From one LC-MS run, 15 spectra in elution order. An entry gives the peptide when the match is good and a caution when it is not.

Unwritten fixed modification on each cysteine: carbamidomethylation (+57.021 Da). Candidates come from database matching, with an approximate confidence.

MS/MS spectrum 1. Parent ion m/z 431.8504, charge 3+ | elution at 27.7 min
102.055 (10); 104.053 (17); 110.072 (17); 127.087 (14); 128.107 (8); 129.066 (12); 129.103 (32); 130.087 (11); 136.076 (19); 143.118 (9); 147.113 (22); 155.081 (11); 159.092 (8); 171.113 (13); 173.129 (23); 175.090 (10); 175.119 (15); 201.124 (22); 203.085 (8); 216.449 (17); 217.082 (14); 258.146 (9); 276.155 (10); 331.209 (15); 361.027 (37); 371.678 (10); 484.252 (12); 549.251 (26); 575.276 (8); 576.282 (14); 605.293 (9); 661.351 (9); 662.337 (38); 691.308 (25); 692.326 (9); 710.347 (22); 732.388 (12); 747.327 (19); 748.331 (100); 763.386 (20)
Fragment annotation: [(136.076, "Imm-Y"), (110.072, "Imm-H"), (175.119, "y_1"), (217.082, "a_2"), (371.678, "y_6 2+"), (102.055, "Imm-E"), (605.293, "y_5")]
Candidate: DEGSYHVDESR
Posterior probability: 90%
Could also be: none in contention
Chemical formula: C52H76N16O23; Error: +1.9 ppm; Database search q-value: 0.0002; Observed mass: 1292.529 Da; Residues the ladder does not order: D1-Y5, V7-S10

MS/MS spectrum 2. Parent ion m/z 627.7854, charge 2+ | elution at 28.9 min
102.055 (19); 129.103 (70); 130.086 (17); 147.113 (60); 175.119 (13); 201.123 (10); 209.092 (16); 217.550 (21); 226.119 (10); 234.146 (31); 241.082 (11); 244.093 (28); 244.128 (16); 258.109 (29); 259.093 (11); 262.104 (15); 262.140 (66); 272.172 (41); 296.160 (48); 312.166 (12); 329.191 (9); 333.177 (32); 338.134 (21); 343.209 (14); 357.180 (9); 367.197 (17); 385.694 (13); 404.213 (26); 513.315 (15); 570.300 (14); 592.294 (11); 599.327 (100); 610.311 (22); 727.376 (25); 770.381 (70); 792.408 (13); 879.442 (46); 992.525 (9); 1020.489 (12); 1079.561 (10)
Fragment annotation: [(770.381, "y_7"), (272.172, "y_2"), (338.134, "b_3-H2O"), (102.055, "a_1"), (209.092, "b_2-H2O"), (343.209, "y_3"), (385.694, "y_7 2+"), (175.119, "y_1")]
Candidate: EPEEPSQDAPR
Posterior probability: 90%
Could also be: none in contention
Chemical formula: C51H79N15O22; Error: +3.1 ppm; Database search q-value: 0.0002; Observed mass: 1253.556 Da; Residues the ladder does not order: E1-E4, P5-D8
Probable second peptide in the scan: SSSISSIDKDSK [z=2] - y_1 147.113, y_2 234.146, b_3 262.104, y_5 592.294, y_7 792.408, y_8 879.442, y_9 992.525, b_10 1020.489, y_10 1079.561

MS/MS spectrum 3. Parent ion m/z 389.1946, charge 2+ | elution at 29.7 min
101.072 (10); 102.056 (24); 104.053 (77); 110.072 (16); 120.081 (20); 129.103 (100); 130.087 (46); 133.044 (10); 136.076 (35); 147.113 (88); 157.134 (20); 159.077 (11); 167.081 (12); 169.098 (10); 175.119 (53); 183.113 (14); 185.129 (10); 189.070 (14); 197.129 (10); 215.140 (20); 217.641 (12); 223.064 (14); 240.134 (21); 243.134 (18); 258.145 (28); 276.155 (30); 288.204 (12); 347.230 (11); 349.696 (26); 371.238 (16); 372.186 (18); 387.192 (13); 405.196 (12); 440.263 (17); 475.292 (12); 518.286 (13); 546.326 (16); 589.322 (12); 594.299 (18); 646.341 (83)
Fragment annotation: [(129.103, "y_1-H2O"), (147.113, "y_1"), (646.341, "y_6"), (104.053, "Imm-M"), (130.087, "y_1-NH3"), (276.155, "y_2"), (258.145, "y_2-H2O"), (102.056, "Imm-E"), (157.134, "internal-AL-CO"), (215.140, "internal-LE-CO"), (243.134, "internal-LE"), (189.070, "b_2"), (518.286, "y_4"), (387.192, "y_3-H2O"), (589.322, "y_5"), (405.196, "y_3"), (185.129, "internal-AL")]
Candidate: MGALEEK
Posterior probability: 99%
Could also be: none in contention
Chemical formula: C32H56N8O12S; Error: +1.0 ppm; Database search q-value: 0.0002; Observed mass: 776.375 Da; Residues the ladder does not order: none

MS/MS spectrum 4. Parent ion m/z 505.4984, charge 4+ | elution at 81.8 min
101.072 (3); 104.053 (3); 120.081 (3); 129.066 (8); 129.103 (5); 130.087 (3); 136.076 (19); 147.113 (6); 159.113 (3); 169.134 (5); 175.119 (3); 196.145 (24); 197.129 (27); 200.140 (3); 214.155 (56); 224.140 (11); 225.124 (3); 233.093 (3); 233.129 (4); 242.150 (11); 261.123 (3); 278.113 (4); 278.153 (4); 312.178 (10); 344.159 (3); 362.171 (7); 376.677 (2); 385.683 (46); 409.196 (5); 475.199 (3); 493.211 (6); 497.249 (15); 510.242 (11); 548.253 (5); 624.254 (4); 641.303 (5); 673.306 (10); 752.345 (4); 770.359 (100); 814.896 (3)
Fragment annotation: [(136.076, "Imm-Y"), (312.178, "y_2"), (409.196, "y_3-H2O"), (641.303, "y_5"), (278.113, "b_2"), (814.896, "y_14 2+"), (175.119, "y_1")]
Candidate: YNLGGTREPYNIDVDHR
Posterior probability: 90%
Could also be: none in contention
Chemical formula: C87H131N27O29; Error: +1.9 ppm; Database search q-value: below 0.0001; Observed mass: 2017.964 Da; Residues the ladder does not order: Y1-N2, G4-I12, D13-D15

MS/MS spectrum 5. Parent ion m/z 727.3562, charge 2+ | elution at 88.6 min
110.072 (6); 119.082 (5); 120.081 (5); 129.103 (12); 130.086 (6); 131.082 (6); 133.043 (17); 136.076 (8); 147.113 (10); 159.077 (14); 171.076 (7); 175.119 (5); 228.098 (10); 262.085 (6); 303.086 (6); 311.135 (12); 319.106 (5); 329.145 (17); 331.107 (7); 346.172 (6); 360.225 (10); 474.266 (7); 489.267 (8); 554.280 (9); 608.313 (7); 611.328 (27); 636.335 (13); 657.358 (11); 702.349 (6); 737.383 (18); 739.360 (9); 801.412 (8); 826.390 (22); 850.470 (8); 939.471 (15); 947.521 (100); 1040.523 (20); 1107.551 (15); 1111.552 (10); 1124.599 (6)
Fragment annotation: [(947.521, "y_8"), (737.383, "y_6"), (329.145, "b_4-H2O"), (133.043, "Imm-C(cam)"), (1107.551, "y_9"), (159.077, "b_2"), (636.335, "y_5"), (129.103, "y_1-H2O"), (228.098, "b_3-H2O"), (147.113, "y_1"), (360.225, "y_3"), (554.280, "y_9 2+"), (850.470, "y_7"), (489.267, "y_4"), (474.266, "y_8 2+"), (131.082, "a_2"), (702.349, "internal-PLTFEN"), (262.085, "internal-TC"), (130.086, "y_1-NH3"), (120.081, "Imm-F")]
Candidate: ASSTCPLTFENVK
Posterior probability: 99%
Could also be: none in contention
Chemical formula: C62H100N16O22S; Error: +4.1 ppm; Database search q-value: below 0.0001; Observed mass: 1452.698 Da; Residues the ladder does not order: A1-S2, S3-T4, N11-V12

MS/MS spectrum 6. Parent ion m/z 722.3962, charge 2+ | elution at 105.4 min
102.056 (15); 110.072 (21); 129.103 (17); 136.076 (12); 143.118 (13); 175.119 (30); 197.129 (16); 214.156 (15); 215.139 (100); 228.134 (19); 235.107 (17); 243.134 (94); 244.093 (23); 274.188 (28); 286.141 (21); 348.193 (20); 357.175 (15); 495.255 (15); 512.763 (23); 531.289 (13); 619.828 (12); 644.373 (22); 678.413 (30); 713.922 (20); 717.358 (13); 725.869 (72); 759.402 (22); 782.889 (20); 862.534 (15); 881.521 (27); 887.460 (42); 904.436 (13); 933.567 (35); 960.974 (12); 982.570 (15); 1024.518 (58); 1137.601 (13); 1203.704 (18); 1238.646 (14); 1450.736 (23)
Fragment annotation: [(286.141, "b_3"), (110.072, "Imm-H"), (129.103, "y_1-H2O"), (102.056, "Imm-E"), (143.118, "a_2"), (136.076, "Imm-Y")]
Candidate: AVDVAEYHLSVIK
Posterior probability: 45%
Could also be: none in contention
Observed mass: 1442.778 Da
Probable second peptide in the scan: LELNENPDTLHQDIQEVR [z=3] - y_1 175.119, b_2 243.134, y_2 274.188, y_4 531.289, y_5 644.373, y_6 759.402, y_7 887.460, y_8 1024.518, y_9 1137.601, y_10 1238.646, y_12 1450.736

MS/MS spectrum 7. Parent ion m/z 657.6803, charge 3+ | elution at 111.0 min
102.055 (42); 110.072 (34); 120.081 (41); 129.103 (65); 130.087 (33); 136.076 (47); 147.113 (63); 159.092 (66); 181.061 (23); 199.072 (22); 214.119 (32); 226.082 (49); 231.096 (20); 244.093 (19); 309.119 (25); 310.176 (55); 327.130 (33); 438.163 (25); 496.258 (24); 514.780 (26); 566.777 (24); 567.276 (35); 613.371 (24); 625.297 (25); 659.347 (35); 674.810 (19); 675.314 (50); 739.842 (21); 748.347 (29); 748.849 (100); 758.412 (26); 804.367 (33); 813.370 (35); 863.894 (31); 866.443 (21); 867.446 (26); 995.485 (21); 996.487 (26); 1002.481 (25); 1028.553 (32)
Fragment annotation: [(129.103, "y_1-H2O"), (147.113, "y_1"), (120.081, "Imm-F"), (130.087, "y_1-NH3"), (1028.553, "y_11"), (514.780, "y_11 2+"), (758.412, "b_7"), (613.371, "y_7")]
Candidate: KSQSVDINAPGFNPLAGAGK
Posterior probability: 60%
Could also be: none in contention
Observed mass: 1970.019 Da
Probable second peptide in the scan: ENTEFTDHELQEWYK [z=3] - b_2 244.093, y_2 310.176, y_3 496.258, y_4 625.297, y_6 866.443, y_7 995.485

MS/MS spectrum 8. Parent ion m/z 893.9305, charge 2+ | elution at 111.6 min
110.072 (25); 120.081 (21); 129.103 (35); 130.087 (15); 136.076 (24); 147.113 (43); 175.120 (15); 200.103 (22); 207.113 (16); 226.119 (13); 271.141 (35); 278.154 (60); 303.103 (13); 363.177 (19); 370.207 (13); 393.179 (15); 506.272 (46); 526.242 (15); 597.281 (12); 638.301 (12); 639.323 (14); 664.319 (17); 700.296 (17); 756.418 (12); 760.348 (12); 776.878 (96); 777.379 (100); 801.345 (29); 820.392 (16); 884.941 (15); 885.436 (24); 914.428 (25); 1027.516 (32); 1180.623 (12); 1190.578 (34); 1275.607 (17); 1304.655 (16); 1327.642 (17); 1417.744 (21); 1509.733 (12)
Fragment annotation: [(777.379, "y_14 2+ M+1"), (776.878, "y_14 2+"), (278.154, "y_2"), (147.113, "y_1"), (129.103, "y_1-H2O"), (1190.578, "y_10"), (1027.516, "y_9"), (801.345, "y_7"), (914.428, "y_8"), (110.072, "Imm-H"), (136.076, "Imm-Y"), (120.081, "Imm-F"), (363.177, "internal-PGAH"), (664.319, "y_11 2+"), (700.296, "y_6"), (1327.642, "y_11"), (207.113, "a_2"), (820.392, "y_15 2+"), (130.087, "y_1-NH3"), (526.242, "internal-PGAHY"), (393.179, "y_3"), (639.323, "internal-PGAHYL"), (226.119, "internal-PGA"), (597.281, "b_6"), (760.348, "b_7")]
Candidate: FSPGAHYLLTGSYDMK
Posterior probability: 99%
Could also be: none in contention
Chemical formula: C82H119N19O24S; Error: +3.8 ppm; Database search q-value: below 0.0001; Observed mass: 1785.846 Da; Residues the ladder does not order: P3-A5, G11-Y13
Probable second peptide in the scan: AQAVLQQYQHLPSFR [z=2] - y_1 175.120, b_2 200.103, b_3 271.141, b_4 370.207, y_4 506.272, y_6 756.418

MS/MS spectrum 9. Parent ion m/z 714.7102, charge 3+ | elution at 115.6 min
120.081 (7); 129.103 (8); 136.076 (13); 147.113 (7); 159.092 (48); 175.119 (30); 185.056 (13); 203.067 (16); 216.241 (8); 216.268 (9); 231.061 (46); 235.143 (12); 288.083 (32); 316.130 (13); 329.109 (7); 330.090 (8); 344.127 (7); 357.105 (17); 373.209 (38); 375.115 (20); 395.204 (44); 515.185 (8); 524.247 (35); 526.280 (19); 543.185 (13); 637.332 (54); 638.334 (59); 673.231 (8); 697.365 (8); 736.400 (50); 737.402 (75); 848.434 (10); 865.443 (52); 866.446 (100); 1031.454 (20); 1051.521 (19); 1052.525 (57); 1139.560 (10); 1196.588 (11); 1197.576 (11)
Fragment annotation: [(129.103, "y_1-H2O"), (147.113, "y_1")]
Candidate: VVSPTISSPVCQEQLIEAGK
Posterior probability: 60%
Could also be: none in contention
Observed mass: 2141.109 Da
Probable second peptide in the scan: DDGSWEVIEGYR [z=2] - y_1 175.119, b_2 231.061, b_3 288.083, b_4 375.115, y_3 395.204, y_4 524.247, y_5 637.332, y_6 736.400, y_7 865.443, y_8 1051.521

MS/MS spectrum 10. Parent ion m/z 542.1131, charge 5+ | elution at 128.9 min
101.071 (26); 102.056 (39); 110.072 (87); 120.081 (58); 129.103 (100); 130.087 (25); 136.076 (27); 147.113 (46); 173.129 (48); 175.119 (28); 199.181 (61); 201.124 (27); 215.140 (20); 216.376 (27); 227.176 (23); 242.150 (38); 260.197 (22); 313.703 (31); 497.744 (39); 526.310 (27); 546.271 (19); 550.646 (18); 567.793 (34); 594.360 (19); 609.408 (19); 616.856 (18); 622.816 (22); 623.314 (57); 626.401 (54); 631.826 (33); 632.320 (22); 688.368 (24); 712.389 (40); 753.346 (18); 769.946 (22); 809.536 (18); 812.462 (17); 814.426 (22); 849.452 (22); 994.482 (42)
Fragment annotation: [(129.103, "y_1-H2O"), (110.072, "Imm-H"), (199.181, "a_2"), (147.113, "y_1"), (101.071, "Imm-Q"), (130.087, "y_1-NH3"), (227.176, "b_2"), (769.946, "y_14 2+"), (260.197, "y_2"), (814.426, "b_7"), (609.408, "y_5")]
Candidate: ILKDQDTLIQHGIHDGLTVHLVIK
Posterior probability: 90%
Could also be: none in contention
Chemical formula: C122H204N34O35; Error: +2.3 ppm; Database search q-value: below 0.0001; Observed mass: 2705.529 Da; Residues the ladder does not order: K3-T7, L8-Q10, H11-V19, H20-V22

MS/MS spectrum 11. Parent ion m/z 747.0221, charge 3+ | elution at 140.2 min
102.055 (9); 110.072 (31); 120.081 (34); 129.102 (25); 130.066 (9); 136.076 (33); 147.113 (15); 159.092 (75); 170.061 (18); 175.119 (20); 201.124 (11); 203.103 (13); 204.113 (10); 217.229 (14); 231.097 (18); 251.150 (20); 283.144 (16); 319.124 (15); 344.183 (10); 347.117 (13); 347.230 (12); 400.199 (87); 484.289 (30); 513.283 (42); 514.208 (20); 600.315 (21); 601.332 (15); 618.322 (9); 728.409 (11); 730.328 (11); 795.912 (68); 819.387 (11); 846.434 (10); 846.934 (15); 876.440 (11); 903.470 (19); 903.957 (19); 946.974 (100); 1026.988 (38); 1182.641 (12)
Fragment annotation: [(946.974, "y_16 2+"), (159.092, "Imm-W"), (795.912, "y_13 2+"), (1026.988, "y_17 2+"), (120.081, "Imm-F"), (175.119, "y_1"), (231.097, "internal-TE"), (319.124, "a_2"), (846.934, "y_14 2+ M+1"), (347.117, "b_2"), (203.103, "internal-TE-CO"), (846.434, "y_14 2+"), (102.055, "Imm-E")]
Candidate: WCSNTPFELIATEETERR
Posterior probability: 90%
Could also be: none in contention
Chemical formula: C96H147N27O33S; Error: +3.1 ppm; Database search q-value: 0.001; Observed mass: 2238.044 Da; Residues the ladder does not order: S3-N4, P6-R17

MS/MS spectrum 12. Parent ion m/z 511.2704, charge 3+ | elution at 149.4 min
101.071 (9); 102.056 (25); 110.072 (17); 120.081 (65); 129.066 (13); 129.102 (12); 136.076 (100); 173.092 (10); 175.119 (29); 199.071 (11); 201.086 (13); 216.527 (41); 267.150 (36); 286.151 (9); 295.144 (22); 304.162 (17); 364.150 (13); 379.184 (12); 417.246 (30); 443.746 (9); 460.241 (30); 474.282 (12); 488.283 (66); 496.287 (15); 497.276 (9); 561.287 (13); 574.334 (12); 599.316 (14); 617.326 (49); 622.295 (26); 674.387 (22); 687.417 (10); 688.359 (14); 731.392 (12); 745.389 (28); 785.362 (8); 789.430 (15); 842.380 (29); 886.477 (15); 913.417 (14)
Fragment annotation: [(175.119, "y_1"), (674.387, "y_5"), (886.477, "y_7"), (789.430, "y_6"), (474.282, "y_3"), (443.746, "y_7 2+")]
Candidate: CTVVSVPDSLLWR
Posterior probability: 90%
Could also be: none in contention
Chemical formula: C68H110N18O20S; Error: +1.9 ppm; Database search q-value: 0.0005; Observed mass: 1530.789 Da; Residues the ladder does not order: C1-V6, S9-L10, L11-W12

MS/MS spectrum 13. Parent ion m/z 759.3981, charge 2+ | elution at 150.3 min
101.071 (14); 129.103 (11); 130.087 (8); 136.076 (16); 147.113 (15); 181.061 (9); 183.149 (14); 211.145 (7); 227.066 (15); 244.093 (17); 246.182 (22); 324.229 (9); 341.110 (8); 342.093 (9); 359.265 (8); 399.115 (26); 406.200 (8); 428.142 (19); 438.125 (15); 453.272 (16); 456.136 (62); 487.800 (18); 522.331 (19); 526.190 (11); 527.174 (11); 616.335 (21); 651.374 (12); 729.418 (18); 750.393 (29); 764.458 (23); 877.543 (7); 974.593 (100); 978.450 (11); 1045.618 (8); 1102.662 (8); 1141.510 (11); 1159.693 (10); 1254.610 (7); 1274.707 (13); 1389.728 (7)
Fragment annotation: [(974.593, "y_8"), (456.136, "b_5-NH3"), (750.393, "parent-H2O 2+"), (399.115, "b_4-NH3"), (764.458, "y_6"), (246.182, "y_2"), (616.335, "internal-PILEY"), (522.331, "y_4"), (487.800, "y_8 2+"), (729.418, "internal-PILEYI"), (244.093, "b_2"), (453.272, "internal-PILE"), (136.076, "Imm-Y"), (147.113, "y_1"), (227.066, "b_2-NH3"), (101.071, "a_1"), (183.149, "internal-PI-CO"), (1274.707, "y_12"), (651.374, "y_5"), (129.103, "y_1-H2O"), (527.174, "b_6-NH3"), (978.450, "b_10-H2O"), (1141.510, "b_11-H2O"), (526.190, "b_6-H2O"), (324.229, "internal-PIL"), (342.093, "b_3-NH3"), (1045.618, "y_9"), (359.265, "y_3"), (406.200, "internal-LEY"), (130.087, "y_1-NH3"), (341.110, "b_3-H2O"), (1102.662, "y_10"), (211.145, "internal-PI"), (1254.610, "b_12-H2O"), (877.543, "y_7"), (1389.728, "y_13")]
Candidate: QDDGGAPILEYIVK
Posterior probability: 99%
Could also be: none in contention
Chemical formula: C68H108N16O23; Error: +2.8 ppm; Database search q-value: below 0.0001; Observed mass: 1516.782 Da; Residues the ladder does not order: D3-G4

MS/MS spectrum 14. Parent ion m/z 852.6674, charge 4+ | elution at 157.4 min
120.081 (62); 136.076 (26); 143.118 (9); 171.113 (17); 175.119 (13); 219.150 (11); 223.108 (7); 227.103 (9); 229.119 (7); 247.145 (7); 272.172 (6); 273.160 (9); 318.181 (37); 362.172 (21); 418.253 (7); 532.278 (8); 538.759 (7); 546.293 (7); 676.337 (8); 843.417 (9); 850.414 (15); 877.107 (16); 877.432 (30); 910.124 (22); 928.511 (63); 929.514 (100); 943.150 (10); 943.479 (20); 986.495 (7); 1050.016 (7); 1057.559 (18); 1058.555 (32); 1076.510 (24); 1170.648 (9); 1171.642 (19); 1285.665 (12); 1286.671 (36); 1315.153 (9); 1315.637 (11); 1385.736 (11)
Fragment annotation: [(120.081, "Imm-F"), (136.076, "Imm-Y"), (910.124, "y_24 3+"), (943.479, "y_25 3+ M+1"), (877.107, "y_23 3+"), (175.119, "y_1"), (943.150, "y_25 3+"), (843.417, "y_22 3+"), (1315.153, "y_23 2+"), (1050.016, "y_17 2+"), (223.108, "a_2")]
Candidate: YSNSEVVTGSGLDSQKSDEEYRELFDLALR
Posterior probability: 60%
Could also be: none in contention
Observed mass: 3406.640 Da
Probable second peptide in the scan: AVFVDLEPTVIDEVR [z=2] - b_2 171.113, b_3 318.181, b_5 532.278, y_8 928.511, y_9 1057.559, y_10 1170.648, y_11 1285.665

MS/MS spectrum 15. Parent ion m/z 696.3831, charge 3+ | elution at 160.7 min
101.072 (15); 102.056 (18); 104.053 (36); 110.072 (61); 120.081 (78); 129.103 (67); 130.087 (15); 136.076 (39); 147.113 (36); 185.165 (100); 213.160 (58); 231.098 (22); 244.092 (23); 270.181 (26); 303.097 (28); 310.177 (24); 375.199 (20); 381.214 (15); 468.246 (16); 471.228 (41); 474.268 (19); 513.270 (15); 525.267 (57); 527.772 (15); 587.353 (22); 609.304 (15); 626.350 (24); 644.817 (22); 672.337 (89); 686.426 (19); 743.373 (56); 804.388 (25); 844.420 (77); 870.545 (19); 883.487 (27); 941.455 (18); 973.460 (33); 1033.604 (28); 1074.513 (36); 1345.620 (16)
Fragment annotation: [(120.081, "Imm-F"), (129.103, "y_1-H2O"), (110.072, "Imm-H"), (471.228, "b_8 2+"), (136.076, "Imm-Y"), (147.113, "y_1"), (1033.604, "y_9"), (804.388, "b_7"), (644.817, "b_11 2+"), (587.353, "y_5"), (375.199, "y_3"), (474.268, "y_4"), (686.426, "y_6"), (870.545, "y_8"), (941.455, "b_8"), (101.072, "Imm-Q"), (527.772, "b_9 2+"), (130.087, "y_1-NH3"), (609.304, "b_10 2+")]
Candidate: DDFKGLQHLYALVLVNNK
Posterior probability: 99%
Could also be: none in contention
Chemical formula: C96H151N25O27; Error: +3.0 ppm; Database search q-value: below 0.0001; Observed mass: 2086.127 Da; Residues the ladder does not order: D1-Q7
Probable second peptide in the scan: IVGLDQVTGMTETAFGSAYK [z=3] - b_2 213.160, b_3 270.181, y_2 310.177, y_3 381.214, y_4 468.246, y_5 525.267, b_6 626.350, y_6 672.337, y_7 743.373, y_8 844.420, b_9 883.487, y_9 973.460, y_10 1074.513

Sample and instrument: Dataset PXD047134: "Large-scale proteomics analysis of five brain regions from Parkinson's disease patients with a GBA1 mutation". Species sampled: Homo sapiens. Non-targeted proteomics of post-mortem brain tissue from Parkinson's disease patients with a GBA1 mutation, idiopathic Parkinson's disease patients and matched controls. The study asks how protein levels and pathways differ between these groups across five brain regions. Conditions of this sample: material: brain tissue; clinical group: idiopathic Parkinson's disease. Digest: trypsin. Mass spectrometer Q Exactive HF, fragmentation HCD.